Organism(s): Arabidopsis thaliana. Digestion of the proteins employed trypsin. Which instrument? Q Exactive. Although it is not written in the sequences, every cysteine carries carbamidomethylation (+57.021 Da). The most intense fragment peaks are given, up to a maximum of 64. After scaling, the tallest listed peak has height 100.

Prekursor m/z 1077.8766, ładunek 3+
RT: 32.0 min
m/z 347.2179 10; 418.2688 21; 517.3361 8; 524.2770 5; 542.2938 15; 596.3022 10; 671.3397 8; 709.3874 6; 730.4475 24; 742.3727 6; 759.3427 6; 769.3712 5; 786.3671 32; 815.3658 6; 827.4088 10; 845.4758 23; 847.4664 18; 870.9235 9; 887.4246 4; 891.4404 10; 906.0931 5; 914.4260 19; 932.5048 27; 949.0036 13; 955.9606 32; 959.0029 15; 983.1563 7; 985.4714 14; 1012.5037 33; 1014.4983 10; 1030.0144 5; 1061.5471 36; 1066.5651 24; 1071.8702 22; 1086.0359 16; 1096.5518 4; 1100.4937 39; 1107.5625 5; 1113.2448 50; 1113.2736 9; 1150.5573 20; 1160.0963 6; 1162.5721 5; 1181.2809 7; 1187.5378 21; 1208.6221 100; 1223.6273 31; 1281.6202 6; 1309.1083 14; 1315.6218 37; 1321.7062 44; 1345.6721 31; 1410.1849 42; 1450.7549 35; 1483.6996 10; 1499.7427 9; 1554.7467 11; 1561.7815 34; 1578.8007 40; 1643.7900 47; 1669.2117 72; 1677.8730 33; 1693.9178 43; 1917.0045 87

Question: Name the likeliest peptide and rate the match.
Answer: GNIKEEDGAADSKPAAVQEIFESN[Deamidated]NVVALSK (prob. 95%)

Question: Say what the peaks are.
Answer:
418.2688,y4
517.3361,y5
730.4475,y7
845.4758,y8
932.5048,y9
1061.5471,y10
1208.6221,y11
1321.7062,y12
1450.7549,y13
1578.8007,y14
1677.8730,y15
1917.0045,y18
959.0029,y18^2
1066.5651,y20^2
1223.6273,y24^2
1345.6721,y26^2
1410.1849,y27^2
983.1563,y28^3
542.2938,b5
671.3397,b6
786.3671,b7
914.4260,b9
985.4714,b10
1100.4937,b11
1187.5378,b12
1315.6218,b13
1483.6996,b15
1554.7467,b16
827.4088,b17^2
891.4404,b18^2
955.9606,b19^2
1012.5037,b20^2
1086.0359,b21^2
1150.5573,b22^2
1499.7427,b29^2
596.3022,y11-NH3^2
1561.7815,y14-NH3
524.2770,b5-H2O
769.3712,b16-NH3^2
1071.8702,prec-H2O^3